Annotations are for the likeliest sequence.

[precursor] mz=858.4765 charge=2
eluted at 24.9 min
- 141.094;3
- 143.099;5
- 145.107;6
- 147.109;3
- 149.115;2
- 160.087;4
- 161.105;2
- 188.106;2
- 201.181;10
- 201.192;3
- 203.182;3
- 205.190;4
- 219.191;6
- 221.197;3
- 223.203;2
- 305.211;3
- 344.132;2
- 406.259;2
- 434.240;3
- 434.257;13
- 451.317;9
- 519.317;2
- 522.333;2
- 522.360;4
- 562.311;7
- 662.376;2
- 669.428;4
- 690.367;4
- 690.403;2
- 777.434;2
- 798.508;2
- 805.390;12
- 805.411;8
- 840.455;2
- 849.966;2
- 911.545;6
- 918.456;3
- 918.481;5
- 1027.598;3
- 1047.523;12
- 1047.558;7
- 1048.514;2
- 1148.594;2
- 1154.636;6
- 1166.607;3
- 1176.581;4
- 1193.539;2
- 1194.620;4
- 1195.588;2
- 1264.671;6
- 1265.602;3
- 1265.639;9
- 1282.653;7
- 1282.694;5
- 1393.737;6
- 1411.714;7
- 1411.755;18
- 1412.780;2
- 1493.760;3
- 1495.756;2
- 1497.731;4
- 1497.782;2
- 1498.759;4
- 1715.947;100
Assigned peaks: 1715.947 p, 434.257 b1, 805.390 b4, 1047.523 b6, 451.317 y1, 1265.639 b8, 562.311 b2, 911.545 y5, 1154.636 y7, 1264.671 y8-18, 918.481 b5, 1282.694 y8, 522.360 y2, 690.367 b3, 1176.581 b7-18, 669.428 y3, 305.211 tag ion, 849.966 p-17^2, 662.376 a3, 406.259 a1
Rank 1: [iTRAQ8plex]-EQQDLEFAK[iTRAQ8plex] (prob. 0.99)
Modifications: an iTRAQ 8-plex tag on the N-terminus and an iTRAQ 8-plex tag on K9; Cleavages seen: 8 of 8; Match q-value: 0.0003; Source protein: 26S proteasome non-ATPase regulatory subunit 3 (Psmd3, P14685); Residues: 511-519; Species: Mus musculus; Neutral mass: 1714.938 Da; Stretches of unproven order: none

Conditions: The sample comes from Mus musculus. The enzyme used for digestion was trypsin. Instrument | TripleTOF 5600.